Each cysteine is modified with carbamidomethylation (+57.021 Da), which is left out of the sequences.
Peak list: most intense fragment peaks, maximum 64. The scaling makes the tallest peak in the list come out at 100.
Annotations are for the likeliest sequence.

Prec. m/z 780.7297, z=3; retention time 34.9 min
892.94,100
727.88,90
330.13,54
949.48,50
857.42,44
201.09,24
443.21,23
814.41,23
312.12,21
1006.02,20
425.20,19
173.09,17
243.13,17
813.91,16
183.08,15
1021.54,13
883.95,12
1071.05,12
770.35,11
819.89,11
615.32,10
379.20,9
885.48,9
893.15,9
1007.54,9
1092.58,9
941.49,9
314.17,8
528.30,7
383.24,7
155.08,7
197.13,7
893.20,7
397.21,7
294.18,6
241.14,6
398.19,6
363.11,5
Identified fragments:
mz,ion
892.94,y17++
727.88,y13++
330.13,b3
949.48,y18++
857.42,y16++
201.09,b2
443.21,b4
814.41,y15++ 13C
312.12,b3-H2O
1006.02,y19++
425.20,b4-H2O
173.09,a2
243.13,internal EL
813.91,y15++
183.08,b2-H2O
1021.54,y9
615.32,y11++
1092.58,y10
314.17,internal AEL
383.24,y3
155.08,internal GP
Shortlist:
  EAELLASGDPQHAHFSGPLHVK (almost certain, 99%)
Modified residues: none; Elemental formula: C104H158N30O32; Intensity explained: 81%; Bond coverage: 11 of 21; Observed mass: 2339.167 Da

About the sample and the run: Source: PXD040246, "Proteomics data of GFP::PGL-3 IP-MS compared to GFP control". Source organism: Caenorhabditis elegans. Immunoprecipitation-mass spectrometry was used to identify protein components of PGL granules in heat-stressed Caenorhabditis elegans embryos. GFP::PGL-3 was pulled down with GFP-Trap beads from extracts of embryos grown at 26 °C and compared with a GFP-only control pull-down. Sample details: material: embryos; treatment: heat stress (26 °C); extract: GFP-Trap immunoprecipitation. Digestion: trypsin. The instrument in this experiment was Orbitrap Exploris 480; ions were fragmented by HCD.